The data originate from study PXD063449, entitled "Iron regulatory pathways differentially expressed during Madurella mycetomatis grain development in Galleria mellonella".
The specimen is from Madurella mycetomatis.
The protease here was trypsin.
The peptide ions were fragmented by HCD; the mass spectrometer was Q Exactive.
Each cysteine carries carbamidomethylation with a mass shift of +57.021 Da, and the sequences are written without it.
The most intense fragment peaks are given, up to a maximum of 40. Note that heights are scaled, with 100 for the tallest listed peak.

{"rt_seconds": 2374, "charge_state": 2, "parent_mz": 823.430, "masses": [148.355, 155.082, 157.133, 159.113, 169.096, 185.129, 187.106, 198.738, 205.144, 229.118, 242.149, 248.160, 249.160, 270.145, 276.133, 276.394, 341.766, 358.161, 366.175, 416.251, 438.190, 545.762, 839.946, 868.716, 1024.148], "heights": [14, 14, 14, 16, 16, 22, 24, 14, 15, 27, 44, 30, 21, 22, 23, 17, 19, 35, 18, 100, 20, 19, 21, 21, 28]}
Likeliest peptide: ALGAFQNQATIDPATK
How sure: high
Mods: none; Molecular formula: C72H116N20O24; Theoretical neutral mass: 1644.8471 Da; Matched intensity: 41%; Bonds covered: 4 of 15; Protein match: Versicolorin B synthase (MMYC01_202547, A0A175W9R0); Protein positions: 199-214; Protein's organism: Madurella mycetomatis; Neutral mass: 1644.845 Da; Order not fixed by the main ion series: A1-L2, A4-D12, P13-A14, T15-K16
Ions assigned: 248.160 = y2, 416.251 = y4, 185.129 = b2, 242.149 = b3, 157.133 = a2, 270.145 = PAT internal, 276.133 = GAF internal